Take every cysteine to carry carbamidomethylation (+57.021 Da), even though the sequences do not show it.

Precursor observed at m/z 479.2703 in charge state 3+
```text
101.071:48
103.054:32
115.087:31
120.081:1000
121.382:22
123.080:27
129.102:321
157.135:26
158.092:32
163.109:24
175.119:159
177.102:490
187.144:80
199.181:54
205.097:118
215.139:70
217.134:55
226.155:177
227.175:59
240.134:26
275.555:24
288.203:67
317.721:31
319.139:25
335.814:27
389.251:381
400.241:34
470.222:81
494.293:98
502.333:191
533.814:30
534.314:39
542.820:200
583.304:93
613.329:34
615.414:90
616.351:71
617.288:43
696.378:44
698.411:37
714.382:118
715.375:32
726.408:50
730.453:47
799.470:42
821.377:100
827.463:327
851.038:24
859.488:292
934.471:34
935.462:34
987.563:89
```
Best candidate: GFFPKEDLLTLR
Est. probability: 99%
Modifications: none
Protein match: Transketolase, thiamine diphosphate binding domain protein (ANACAC_01052, B0MBN1)
Protein's organism: Anaerostipes caccae
Measured neutral mass: 1434.789 Da
Explained peaks:
```text
101.071:48 (unassigned)
103.054:32 (unassigned)
115.087:31 (unassigned)
120.081:1000 (imm(F))
121.382:22 (unassigned)
123.080:27 (unassigned)
129.102:321 (unassigned)
157.135:26 (unassigned)
158.092:32 (y1-NH3)
163.109:24 (unassigned)
175.119:159 (y1)
177.102:490 (a2)
187.144:80 (internal LT-CO)
199.181:54 (internal LL-CO)
205.097:118 (b2)
215.139:70 (internal LT)
217.134:55 (unassigned)
226.155:177 (internal PK)
227.175:59 (internal LL)
240.134:26 (unassigned)
275.555:24 (unassigned)
288.203:67 (y2)
317.721:31 (unassigned)
319.139:25 (unassigned)
335.814:27 (unassigned)
389.251:381 (y3)
400.241:34 (unassigned)
470.222:81 (internal PKED)
494.293:98 (y8++)
502.333:191 (y4)
533.814:30 (y9-H2O++)
534.314:39 (y9-NH3++)
542.820:200 (y9++)
583.304:93 (internal PKEDL)
613.329:34 (unassigned)
615.414:90 (y5)
616.351:71 (y10++)
617.288:43 (unassigned)
696.378:44 (unassigned)
698.411:37 (unassigned)
714.382:118 (unassigned)
715.375:32 (unassigned)
726.408:50 (unassigned)
730.453:47 (y6)
799.470:42 (unassigned)
821.377:100 (b7)
827.463:327 (unassigned)
851.038:24 (unassigned)
859.488:292 (y7)
934.471:34 (b8)
935.462:34 (unassigned)
987.563:89 (unassigned)
```

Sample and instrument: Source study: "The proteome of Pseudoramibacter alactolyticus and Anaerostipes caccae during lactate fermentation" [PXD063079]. The study's record names Anaerostipes caccae and Pseudoramibacter alactolyticus. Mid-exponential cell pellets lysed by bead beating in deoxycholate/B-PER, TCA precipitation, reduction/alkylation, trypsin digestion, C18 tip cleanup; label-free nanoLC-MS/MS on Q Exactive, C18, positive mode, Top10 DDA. Recorded for this sample: material: cells; time: mid-exponential phase. The proteins had been digested by trypsin. Instrument and fragmentation method: Q Exactive, HCD.